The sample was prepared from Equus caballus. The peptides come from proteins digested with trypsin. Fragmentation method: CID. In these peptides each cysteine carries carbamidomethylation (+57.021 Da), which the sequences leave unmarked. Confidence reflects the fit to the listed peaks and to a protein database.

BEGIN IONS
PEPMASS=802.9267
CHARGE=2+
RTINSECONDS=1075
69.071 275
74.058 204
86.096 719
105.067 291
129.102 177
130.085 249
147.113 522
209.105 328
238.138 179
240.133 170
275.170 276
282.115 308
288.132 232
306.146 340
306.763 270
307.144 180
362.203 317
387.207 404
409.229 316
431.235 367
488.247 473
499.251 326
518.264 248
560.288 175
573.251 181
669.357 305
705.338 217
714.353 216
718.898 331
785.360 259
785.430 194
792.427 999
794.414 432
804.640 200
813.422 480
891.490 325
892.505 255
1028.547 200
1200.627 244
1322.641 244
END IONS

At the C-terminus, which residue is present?
The residue is lysine (K).

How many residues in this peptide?
15 residues in total.

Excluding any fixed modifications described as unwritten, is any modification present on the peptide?
No reportable modification.

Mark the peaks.
y1 = 147.11, y2 = 275.17, y3 = 362.20, y7 = 792.43, y8 = 891.49, y9 = 1028.55, y11 = 1200.63, b3 = 306.15, b7 = 714.35, b8 = 813.42, y1-H2O = 129.10, y1-NH3 = 130.09, b3-H2O = 288.13, b5-H2O = 488.25, a8 = 785.43, prec-NH3²⁺ = 794.41, Imm-L/I = 86.10

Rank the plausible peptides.
FGTVTAHVPYGISQK, 0.99

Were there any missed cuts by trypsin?
No missed sites.